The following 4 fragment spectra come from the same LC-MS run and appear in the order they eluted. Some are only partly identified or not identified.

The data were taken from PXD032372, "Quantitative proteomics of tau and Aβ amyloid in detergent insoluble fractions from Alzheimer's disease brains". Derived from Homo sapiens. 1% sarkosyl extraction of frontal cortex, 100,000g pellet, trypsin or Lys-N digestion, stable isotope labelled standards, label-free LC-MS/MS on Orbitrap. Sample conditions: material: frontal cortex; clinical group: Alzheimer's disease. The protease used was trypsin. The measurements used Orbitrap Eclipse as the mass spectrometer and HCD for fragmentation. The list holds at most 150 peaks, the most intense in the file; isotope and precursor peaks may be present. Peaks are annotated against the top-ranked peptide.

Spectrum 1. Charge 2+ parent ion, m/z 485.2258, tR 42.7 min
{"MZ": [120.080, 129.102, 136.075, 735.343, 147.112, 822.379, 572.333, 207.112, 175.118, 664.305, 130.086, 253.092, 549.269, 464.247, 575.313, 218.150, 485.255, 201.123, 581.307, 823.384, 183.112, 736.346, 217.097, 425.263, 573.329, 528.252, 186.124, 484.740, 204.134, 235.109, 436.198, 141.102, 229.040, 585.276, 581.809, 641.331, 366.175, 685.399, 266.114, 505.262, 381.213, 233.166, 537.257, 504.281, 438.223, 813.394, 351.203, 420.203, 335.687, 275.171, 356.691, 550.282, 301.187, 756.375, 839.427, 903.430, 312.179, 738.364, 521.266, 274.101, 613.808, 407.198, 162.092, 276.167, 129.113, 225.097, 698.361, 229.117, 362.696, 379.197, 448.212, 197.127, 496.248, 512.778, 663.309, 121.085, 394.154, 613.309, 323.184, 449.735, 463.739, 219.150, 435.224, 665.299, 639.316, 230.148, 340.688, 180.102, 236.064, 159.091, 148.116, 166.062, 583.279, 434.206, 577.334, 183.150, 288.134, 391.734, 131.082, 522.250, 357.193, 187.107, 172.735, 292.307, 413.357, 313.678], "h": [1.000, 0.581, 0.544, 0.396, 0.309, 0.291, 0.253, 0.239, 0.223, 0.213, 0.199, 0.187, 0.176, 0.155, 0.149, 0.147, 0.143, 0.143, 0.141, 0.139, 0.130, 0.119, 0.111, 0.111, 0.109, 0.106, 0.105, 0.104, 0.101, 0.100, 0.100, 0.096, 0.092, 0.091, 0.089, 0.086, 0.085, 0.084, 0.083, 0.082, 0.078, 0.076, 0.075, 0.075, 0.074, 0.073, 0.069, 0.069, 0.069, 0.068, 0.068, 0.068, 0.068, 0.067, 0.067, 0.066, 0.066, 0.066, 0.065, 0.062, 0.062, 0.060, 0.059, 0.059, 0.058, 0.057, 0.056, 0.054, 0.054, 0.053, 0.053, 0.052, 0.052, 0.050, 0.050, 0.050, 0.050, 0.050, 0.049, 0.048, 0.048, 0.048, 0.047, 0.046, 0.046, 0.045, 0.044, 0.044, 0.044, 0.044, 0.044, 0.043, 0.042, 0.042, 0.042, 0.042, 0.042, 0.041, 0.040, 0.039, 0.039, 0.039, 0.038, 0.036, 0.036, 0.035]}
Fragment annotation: 175.118 y1 +R | 436.198 y3 +TC[Carbamidomethyl] | 664.305 y5 +DL | 735.343 y6 +A | 822.379 y7 +S | 235.109 b2 +FS | 217.097 b2-H2O | 288.134 b3-H2O | 207.112 a2 | 274.101 internal SAD | 120.080 imm F | 129.113 imm R | 121.085 imm F iso1 | 736.346 y6 iso1 | 823.384 y7 iso1
Ranking:
- FSADLTC[Carbamidomethyl]R (70%)
- something else (30%)

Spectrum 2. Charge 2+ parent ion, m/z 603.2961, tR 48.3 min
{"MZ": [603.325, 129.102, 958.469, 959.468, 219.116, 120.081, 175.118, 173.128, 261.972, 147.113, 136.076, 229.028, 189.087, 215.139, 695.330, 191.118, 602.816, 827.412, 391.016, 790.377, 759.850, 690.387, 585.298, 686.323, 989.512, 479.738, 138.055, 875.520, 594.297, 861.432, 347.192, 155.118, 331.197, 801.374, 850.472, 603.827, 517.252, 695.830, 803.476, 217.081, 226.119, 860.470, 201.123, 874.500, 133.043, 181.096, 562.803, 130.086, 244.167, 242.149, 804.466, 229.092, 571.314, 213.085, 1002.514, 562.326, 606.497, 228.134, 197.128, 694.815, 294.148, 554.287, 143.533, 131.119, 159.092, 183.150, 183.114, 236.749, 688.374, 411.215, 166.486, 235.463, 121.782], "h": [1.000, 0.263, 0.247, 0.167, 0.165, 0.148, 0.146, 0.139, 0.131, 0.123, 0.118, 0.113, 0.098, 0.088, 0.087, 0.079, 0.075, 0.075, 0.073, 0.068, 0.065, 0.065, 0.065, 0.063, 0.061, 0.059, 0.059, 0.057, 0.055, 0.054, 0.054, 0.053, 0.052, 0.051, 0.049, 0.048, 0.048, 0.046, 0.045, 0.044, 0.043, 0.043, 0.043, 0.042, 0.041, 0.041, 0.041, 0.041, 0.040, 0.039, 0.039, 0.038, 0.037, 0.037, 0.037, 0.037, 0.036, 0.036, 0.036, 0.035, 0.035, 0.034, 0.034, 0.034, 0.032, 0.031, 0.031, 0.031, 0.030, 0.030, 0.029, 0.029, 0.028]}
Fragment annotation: 147.113 y1 +K | 347.192 y3 +AE | 860.470 y8 | 989.512 y9 +E | 217.081 b2 +SE | 129.102 y1-H2O | 130.086 y1-NH3 | 189.087 a2 | 594.297 prec-H2O++
Ranking:
- SEETADLLAEK (75%)
- something else (25%)

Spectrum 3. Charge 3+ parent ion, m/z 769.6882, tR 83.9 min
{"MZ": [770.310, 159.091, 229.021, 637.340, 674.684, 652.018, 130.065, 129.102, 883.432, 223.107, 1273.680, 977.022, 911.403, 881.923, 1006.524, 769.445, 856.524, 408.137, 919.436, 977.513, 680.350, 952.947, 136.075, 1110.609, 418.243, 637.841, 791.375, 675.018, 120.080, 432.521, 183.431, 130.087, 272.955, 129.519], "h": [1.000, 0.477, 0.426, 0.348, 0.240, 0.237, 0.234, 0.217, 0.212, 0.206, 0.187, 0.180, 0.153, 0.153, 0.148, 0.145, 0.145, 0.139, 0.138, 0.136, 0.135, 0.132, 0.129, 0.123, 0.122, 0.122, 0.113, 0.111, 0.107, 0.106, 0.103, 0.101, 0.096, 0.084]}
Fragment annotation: -
Ranking: no confident match

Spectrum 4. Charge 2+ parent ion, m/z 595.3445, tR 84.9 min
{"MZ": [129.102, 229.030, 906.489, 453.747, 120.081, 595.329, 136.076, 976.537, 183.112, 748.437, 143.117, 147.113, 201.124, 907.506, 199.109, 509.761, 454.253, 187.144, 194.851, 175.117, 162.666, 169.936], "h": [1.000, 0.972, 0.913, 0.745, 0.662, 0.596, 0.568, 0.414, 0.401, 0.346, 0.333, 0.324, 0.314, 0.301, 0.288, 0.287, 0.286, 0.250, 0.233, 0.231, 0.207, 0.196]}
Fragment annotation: -
Ranking: no confident match